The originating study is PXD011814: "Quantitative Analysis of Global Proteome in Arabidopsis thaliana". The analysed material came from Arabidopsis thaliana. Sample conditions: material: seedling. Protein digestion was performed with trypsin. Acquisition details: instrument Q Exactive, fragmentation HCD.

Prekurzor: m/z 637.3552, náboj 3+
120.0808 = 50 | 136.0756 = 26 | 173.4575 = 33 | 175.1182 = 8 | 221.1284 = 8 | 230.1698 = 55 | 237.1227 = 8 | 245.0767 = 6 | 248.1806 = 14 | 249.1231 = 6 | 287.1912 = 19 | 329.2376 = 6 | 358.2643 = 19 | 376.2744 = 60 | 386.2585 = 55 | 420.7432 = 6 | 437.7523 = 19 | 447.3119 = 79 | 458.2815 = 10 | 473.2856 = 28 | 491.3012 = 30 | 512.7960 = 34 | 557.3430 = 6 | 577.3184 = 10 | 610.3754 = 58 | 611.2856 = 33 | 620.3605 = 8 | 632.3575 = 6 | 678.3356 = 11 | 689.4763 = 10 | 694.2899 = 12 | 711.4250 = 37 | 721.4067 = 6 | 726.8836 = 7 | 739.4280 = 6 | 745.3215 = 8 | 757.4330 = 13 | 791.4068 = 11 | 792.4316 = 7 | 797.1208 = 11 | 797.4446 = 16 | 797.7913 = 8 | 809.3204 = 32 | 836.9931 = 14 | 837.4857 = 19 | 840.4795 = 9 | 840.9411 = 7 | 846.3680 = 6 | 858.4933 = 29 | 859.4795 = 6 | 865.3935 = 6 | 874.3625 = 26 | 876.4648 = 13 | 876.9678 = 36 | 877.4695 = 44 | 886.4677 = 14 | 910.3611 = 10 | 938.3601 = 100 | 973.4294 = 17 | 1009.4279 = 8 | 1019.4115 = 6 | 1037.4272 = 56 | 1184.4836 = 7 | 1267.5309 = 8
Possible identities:
  [+229.1629]-VEVAEEPTDITVK[+229.1629] plus a sodium ion in place of a proton (+21.982 Da), site not determined (90%)
Neutral mass: 1909.044 Da
Peak identities:
* 376.2744 = y1
* 610.3754 = b4-H2O
* 230.1698 = whole tag
* 512.7960 = y7²⁺
* 358.2643 = y1-H2O
* 886.4677 = b6
* 757.4330 = b5
* 791.4068 = y12²⁺
* 577.3184 = y8²⁺
* 689.4763 = y4
* 458.2815 = b2
* 726.8836 = y11²⁺
* 557.3430 = b3
* 739.4280 = b5-H2O
* 329.2376 = b1